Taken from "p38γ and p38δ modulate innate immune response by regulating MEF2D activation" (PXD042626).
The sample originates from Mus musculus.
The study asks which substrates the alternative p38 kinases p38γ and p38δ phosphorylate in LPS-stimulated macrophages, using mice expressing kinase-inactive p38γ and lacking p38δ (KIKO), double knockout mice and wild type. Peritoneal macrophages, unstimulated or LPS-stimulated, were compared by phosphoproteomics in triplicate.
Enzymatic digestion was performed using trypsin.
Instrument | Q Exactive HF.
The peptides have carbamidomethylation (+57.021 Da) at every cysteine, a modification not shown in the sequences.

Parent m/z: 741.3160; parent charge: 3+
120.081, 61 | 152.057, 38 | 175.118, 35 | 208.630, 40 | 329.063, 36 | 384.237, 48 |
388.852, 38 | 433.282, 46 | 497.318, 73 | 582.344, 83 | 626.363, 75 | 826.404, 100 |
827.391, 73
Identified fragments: 175.118 = y1 +R, 582.344 = y4 +FFL, 826.404 = y6 +ED, 384.237 = b3 +RNL, 497.318 = b4 +L, 626.363 = b5 +E, 120.081 = imm(F)
Ranked matches:
  RNLLEDDS[+79.9663]DEEEDFFLR (confidence 0.90)
Share of listed intensity explained: 64%
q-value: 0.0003
Protein: Vesicle-associated membrane protein 4 (Vamp4, O70480)
Protein positions: 23-39
Observed mass: 2220.926 Da
Stretches of unproven order: R1-L3, D6-E11, E12-D13, F14-L16